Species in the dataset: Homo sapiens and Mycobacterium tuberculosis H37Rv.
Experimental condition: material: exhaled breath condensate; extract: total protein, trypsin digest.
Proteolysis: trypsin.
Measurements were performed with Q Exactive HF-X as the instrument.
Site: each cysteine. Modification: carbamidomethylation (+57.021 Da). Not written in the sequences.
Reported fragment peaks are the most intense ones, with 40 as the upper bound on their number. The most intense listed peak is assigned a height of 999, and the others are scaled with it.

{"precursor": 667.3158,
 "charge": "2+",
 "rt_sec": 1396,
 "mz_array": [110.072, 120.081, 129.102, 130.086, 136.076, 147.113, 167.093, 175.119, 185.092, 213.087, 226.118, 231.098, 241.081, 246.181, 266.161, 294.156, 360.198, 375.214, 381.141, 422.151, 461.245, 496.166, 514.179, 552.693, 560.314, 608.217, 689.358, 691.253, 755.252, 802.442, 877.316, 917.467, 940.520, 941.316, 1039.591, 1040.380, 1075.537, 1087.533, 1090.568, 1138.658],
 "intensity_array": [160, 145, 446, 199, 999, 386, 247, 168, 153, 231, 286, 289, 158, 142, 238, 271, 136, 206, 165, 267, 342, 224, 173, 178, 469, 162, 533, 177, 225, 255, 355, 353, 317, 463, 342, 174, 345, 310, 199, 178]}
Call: EEGTDLEVTANR
Estimated confidence: near certain
Mods: none | Formula: C53H88N16O24 | Theoretical neutral mass: 1332.6157 Da | Mass error: +1.0 ppm | Explained intensity: 29% | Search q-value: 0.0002 | Protein's organism: Homo sapiens | Order not fixed by the main ion series: G3-T4, A10-N11
Assigned peaks: 689.358 (y6); 560.314 (y5); 917.467 (y8); 1075.537 (y10); 461.245 (y4); 231.098 (a2); 802.442 (y7); 514.179 (b5-H2O); 175.119 (y1); 241.081 (b2-H2O); 360.198 (y3)